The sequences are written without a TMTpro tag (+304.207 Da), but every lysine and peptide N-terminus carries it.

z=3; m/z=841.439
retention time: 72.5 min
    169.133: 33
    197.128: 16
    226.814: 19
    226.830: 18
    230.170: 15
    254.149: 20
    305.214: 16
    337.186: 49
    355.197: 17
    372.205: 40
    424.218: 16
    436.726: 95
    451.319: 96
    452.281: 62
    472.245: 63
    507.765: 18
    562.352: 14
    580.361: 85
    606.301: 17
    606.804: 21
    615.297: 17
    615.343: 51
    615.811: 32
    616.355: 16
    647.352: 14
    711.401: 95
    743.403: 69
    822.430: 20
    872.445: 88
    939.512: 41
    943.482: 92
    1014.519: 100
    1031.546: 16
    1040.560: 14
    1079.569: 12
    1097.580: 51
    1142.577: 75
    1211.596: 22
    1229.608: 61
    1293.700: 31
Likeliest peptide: FYQEAAQSPVGTVEMEK
Confidence: 99%
Explained intensity: 73%
Source protein: Uncharacterized protein (Bd3740, Q6MH23)
Organism: Bdellovibrio bacteriovorus
Peak annotations: 1014.519 = b6+ | 451.319 = y1+ | 711.401 = y3+ | 943.482 = b5+ | 872.445 = b4+ | 580.361 = y2+ | 1142.577 = b7+ | 743.403 = b3+ | 452.281 = b1+ | 1229.608 = b8+ | 1097.580 = y7+ | 615.343 = b2+ | 939.512 = y5+ | 169.133 = internal-PV-CO | 1293.700 = y9+ | 1211.596 = b8-H2O+ | 822.430 = y4-H2O+ | 254.149 = internal-PVG | 355.197 = internal-PVGT | 197.128 = internal-PV | 305.214 = tag ion | 562.352 = y2-H2O+ | 1040.560 = y6+ | 647.352 = y9++ | 1079.569 = y7-H2O+

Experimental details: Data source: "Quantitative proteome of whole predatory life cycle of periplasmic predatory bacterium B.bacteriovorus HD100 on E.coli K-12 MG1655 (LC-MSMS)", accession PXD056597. organism=Bdellovibrio bacteriovorus HD100. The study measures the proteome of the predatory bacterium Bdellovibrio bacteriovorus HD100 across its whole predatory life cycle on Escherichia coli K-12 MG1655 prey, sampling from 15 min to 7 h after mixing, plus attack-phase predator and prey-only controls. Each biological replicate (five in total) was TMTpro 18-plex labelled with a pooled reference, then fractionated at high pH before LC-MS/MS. The proteins underwent trypsin digestion. Data acquired on Orbitrap Fusion Lumos.